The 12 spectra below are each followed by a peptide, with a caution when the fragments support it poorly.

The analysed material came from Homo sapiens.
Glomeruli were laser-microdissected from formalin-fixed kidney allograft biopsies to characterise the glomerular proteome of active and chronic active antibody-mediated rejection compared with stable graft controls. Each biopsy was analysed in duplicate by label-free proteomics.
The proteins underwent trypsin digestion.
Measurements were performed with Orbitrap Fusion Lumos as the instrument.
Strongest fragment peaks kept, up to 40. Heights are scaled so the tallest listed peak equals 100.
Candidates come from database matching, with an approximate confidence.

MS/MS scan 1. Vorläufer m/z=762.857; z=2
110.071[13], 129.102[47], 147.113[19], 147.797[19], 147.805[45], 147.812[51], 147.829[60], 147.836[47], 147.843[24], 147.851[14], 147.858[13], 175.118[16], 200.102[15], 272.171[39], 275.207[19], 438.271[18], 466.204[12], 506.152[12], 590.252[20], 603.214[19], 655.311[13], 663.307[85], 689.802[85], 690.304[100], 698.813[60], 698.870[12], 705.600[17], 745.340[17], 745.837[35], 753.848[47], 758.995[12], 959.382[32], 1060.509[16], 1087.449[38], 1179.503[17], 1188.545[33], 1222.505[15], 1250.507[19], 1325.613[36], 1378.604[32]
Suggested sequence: AQHEDQVEQYKK and a sodium ion in place of a proton (+21.982 Da), position not fixed by the fragments, probable
Protein: Prelamin-A/C (LMNA, P02545) | Location: 250-261
Identified fragments: y1 147.113; y2 275.207; y3 438.271; y9 1188.545; y10 1325.613; y10^2+ 663.307; b2 200.102; b4 466.204; b5 603.214; b8 959.382; b9 1087.449; b10 1250.507; b11 1378.604; b11^2+ 689.802; y1-18 129.102; a10 1222.505; prec-18^2+ 753.848; immonium H 110.071; b11^2+ 13C 690.304

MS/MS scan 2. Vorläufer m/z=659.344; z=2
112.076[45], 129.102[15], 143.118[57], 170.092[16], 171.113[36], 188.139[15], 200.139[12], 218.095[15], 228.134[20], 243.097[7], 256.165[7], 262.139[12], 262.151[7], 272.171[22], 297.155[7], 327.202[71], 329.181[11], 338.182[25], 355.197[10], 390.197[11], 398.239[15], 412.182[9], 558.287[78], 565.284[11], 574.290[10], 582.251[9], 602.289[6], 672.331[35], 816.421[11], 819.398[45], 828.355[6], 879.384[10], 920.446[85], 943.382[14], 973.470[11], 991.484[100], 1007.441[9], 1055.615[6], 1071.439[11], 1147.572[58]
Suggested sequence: AVK[Formyl]ATFNPAQDK, probable
Intensity explained: 75% | Protein: Podocalyxin (PODXL, O00592) | Location: 383-394 | Order taken from the database: A1-V2, P8-A9, D11-K12
Identified fragments: y2 262.139; y3 390.197; y5 558.287; y6 672.331; y7 819.398; y8 920.446; y9 991.484; y10 1147.572; y10^2+ 574.290; b2 171.113; b3 327.202; b4 398.239; y1-18 129.102; y9-18 973.470; y10-18^2+ 565.284; a2 143.118; internal K[Formyl]A-28 200.139; internal K[Formyl]A 228.134; internal VK[Formyl] 256.165; internal PAQ 297.155; internal K[Formyl]AT 329.181; internal PAQD 412.182

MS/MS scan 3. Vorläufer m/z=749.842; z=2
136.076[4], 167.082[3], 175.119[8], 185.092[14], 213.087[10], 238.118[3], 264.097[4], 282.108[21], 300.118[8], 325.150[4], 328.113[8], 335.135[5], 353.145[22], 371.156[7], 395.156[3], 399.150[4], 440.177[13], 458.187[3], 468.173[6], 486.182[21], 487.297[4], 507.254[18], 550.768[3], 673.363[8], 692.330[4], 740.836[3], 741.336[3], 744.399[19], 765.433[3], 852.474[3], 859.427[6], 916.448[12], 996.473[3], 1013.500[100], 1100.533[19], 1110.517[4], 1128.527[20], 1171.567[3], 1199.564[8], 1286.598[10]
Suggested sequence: unassigned

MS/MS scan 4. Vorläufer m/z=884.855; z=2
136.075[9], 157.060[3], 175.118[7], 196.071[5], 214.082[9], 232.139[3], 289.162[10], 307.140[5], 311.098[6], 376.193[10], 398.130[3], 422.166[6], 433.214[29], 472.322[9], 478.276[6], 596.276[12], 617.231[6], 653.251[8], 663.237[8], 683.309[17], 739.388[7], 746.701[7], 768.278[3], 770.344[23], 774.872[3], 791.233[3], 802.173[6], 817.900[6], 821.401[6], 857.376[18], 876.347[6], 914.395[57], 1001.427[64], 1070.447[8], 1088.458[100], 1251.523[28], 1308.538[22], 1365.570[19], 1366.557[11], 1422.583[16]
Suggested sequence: GSSS[Formyl]GGGYSSGSSSYGSGGR, favoured / GSS[Formyl]SGGGYSSGSSSYGSGGR, outside chance
Protein: Keratin, type II cytoskeletal 2 epidermal (KRT2, P35908) | Location: 525-544
Identified fragments for the leading candidate: y1 175.118; y2 232.139; y3 289.162; y4 376.193; y5 433.214; y6 596.276; y7 683.309; y8 770.344; y9 857.376; y10 914.395; y11 1001.427; y12 1088.458; y13 1251.523; y14 1308.538; y15 1365.570; y16 1422.583; b9 768.278; y12-18 1070.447; b3-18 214.082; b8-18 663.237; prec-17^2+ 876.347; immonium Y 136.075

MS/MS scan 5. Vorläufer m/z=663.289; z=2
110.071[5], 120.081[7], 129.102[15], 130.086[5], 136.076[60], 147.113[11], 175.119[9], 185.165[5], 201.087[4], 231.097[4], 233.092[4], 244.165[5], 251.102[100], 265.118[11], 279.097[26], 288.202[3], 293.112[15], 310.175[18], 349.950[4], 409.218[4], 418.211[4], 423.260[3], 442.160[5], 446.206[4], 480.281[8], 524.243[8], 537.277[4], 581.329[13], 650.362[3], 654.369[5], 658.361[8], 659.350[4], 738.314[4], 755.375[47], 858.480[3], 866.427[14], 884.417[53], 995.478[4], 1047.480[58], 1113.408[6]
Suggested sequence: DYYEC[Propionamide]TGIYK, probable
Intensity explained: 80% | Protein: Neprilysin (MME, P08473) | Location: 230-239 | Order taken from the database: D1-Y2
Identified fragments: y1 147.113; y2 310.175; y3 423.260; y4 480.281; y5 581.329; y6 755.375; y7 884.417; y8 1047.480; y8^2+ 524.243; b2 279.097; b3 442.160; y1-18 129.102; y1-17 130.086; a2 251.102; internal YE-28 265.118; internal YE 293.112; internal C[Propionamide]TGI 446.206; immonium Y 136.076

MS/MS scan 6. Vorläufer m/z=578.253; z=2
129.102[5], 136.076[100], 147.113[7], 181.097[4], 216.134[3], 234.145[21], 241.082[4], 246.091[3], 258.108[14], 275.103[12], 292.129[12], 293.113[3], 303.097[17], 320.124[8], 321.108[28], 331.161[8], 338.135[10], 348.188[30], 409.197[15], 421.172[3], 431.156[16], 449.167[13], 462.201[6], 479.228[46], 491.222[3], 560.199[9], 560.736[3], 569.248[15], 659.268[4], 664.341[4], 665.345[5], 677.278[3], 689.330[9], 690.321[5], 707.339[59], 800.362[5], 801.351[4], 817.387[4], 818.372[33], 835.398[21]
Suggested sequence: [Formyl]-EYQEVMNSK, favoured
Identified fragments: y1 147.113; y2 234.145; y3 348.188; y4 479.228; y6 707.339; y7 835.398; b2 321.108; b3 449.167; b5 677.278; y1-18 129.102; y2-18 216.134; y3-17 331.161; y4-17 462.201; y6-18 689.330; y7-18 817.387; y7-17 818.372; y7-18^2+ 409.197; y8-17^2+ 491.222; b2-18 303.097; b3-18 431.156; b4-18 560.199; b5-18 659.268; a2 293.113; a3 421.172; prec-18^2+ 569.248; internal MN 246.091; internal QE 258.108; internal YQ 292.129; immonium Y 136.076

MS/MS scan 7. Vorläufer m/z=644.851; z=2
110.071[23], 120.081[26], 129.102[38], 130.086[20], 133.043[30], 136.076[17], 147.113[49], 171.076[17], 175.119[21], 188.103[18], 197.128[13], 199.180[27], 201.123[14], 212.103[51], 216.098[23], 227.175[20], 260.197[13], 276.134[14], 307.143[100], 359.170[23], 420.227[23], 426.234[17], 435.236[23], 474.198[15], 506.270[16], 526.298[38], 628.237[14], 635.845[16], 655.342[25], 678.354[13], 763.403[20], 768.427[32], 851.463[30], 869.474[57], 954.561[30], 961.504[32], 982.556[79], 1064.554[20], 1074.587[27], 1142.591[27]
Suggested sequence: [Formyl]-RILDELTLC[Carbamidomethyl]K, favoured
Identified fragments: y1 147.113; y2 307.143; y3 420.227; y6 763.403; b4 526.298; b5 655.342; b6 768.427; b7 869.474; b7^2+ 435.236; b8 982.556; b9 1142.591; y1-18 129.102; y1-17 130.086; b7-18 851.463; b7-18^2+ 426.234; a8 954.561; prec-18^2+ 635.845; internal IL-28 199.180; internal IL 227.175; immonium C(cam) 133.043

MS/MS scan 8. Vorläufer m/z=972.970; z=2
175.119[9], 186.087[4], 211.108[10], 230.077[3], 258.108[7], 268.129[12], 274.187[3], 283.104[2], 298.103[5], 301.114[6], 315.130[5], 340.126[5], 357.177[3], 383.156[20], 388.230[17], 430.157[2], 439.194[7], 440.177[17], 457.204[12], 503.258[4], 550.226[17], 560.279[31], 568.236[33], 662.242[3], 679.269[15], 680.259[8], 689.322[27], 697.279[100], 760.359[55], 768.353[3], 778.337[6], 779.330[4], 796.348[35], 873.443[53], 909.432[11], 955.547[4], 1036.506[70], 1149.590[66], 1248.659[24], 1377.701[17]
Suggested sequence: IN[Ammonia-loss]GDGQEVLYLAEGDNVR, favoured
Identified fragments: y1 175.119; y2 274.187; y3 388.230; y4 503.258; y5 560.279; y6 689.322; y7 760.359; y8 873.443; y9 1036.506; y10 1149.590; y11 1248.659; y12 1377.701; b2 211.108; b3 268.129; b4 383.156; b5 440.177; b6 568.236; b7 697.279; b8 796.348; b9 909.432; b6-18 550.226; b7-18 679.269; b7-17 680.259; b8-18 778.337; a8 768.353; internal GQ 186.087; internal DN 230.077; internal QE 258.108; internal DGQ 301.114; internal GQE 315.130; internal QEV 357.177; internal DGQE 430.157

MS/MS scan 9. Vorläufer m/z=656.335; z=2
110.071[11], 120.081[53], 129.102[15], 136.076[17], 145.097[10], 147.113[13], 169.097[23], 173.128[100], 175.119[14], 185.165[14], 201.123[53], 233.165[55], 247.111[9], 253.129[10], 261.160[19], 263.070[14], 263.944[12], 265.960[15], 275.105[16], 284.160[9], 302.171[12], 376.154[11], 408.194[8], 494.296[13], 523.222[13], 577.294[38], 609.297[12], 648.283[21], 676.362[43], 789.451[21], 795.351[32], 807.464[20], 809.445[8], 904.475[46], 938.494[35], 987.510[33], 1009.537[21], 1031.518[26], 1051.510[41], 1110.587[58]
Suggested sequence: FIM[Oxidation]DLVS[Formyl]SLSR, outside chance / FIM[Oxidation]DLVSS[Formyl]LSR, outside chance / FIM[Oxidation]DLVSSLS[Formyl]R, outside chance
Protein: Neprilysin (MME, P08473) | Location: 375-385
Identified fragments for the leading candidate: y1 175.119; y5 577.294; y6 676.362; y7 789.451; y8 904.475; y9 1051.510; b2 261.160; b3 408.194; b4 523.222; y9-64 987.510; a2 233.165; internal IM[Oxidation]D 376.154; immonium F 120.081

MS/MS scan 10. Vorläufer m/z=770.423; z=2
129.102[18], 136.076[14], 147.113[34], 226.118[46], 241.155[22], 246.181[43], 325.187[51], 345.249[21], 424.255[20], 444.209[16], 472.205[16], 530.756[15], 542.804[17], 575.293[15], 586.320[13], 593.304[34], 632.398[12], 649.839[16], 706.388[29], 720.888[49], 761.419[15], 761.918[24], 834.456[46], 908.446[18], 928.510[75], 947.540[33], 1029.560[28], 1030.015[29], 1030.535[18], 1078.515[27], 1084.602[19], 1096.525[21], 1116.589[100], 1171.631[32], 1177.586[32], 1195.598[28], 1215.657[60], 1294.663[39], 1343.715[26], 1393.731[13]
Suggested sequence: no confident match

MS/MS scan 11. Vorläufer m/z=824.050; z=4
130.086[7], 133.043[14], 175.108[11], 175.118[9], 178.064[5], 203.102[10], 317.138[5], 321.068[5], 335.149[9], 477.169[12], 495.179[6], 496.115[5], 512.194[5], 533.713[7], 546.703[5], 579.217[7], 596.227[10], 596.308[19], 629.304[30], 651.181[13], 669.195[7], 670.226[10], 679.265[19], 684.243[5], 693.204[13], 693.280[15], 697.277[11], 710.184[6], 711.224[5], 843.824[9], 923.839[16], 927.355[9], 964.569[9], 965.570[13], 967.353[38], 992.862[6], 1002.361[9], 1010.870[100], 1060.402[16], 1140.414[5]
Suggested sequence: TTC[Carbamidomethyl]C[Trioxidation]RPSC[Carbamidomethyl]C[Carbamidomethyl]VSSC[Carbamidomethyl]C[Carbamidomethyl]RPQC[Carbamidomethyl]C[Carbamidomethyl]QTTC[Carbamidomethyl]C[Carbamidomethyl]R, probable
Intensity explained: 64% | Protein: Keratin-associated protein 4-4 (KRTAP4-4, Q9BYR3) | Location: 33-57 | Order taken from the database: C3-C4, P6-C8, V10-S11, C14-P16, Q17-Q20
Identified fragments: y1 175.118; y2 335.149; y3 495.179; y4 596.227; y5 697.277; y12^2+ 843.824; y13^2+ 923.839; y14^2+ 967.353; y16^2+ 1060.402; y17^2+ 1140.414; y21^3+ 927.355; b2 203.102; b5 670.226; b16^2+ 1010.870; y2-18 317.138; y3-18 477.169; y5-18 679.265; b4-18 496.115; a2 175.108; internal C[Carbamidomethyl]C[Carbamidomethyl] 321.068; immonium C(cam) 133.043

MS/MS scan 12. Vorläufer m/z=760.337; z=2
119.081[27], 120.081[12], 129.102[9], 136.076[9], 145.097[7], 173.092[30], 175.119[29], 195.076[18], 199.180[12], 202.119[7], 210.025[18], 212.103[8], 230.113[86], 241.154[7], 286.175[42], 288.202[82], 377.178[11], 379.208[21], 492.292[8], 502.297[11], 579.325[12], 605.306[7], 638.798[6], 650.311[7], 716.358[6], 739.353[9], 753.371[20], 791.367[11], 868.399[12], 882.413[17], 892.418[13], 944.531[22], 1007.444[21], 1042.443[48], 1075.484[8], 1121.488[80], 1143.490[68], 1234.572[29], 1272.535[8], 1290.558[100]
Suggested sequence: TQFTC[Carbamidomethyl]EC[Propionamide]SIGFR, probable
Intensity explained: 47% | Protein: Nidogen-1 (NID1, P14543) | Location: 691-702 | Order taken from the database: T1-Q2, G10-F11
Identified fragments: y1 175.119; y3 379.208; y4 492.292; y5 579.325; y6 753.371; y7 882.413; y8 1042.443; y9 1143.490; y10 1290.558; b2 230.113; b3 377.178; b2-18 212.103; a2 202.119; immonium F 120.081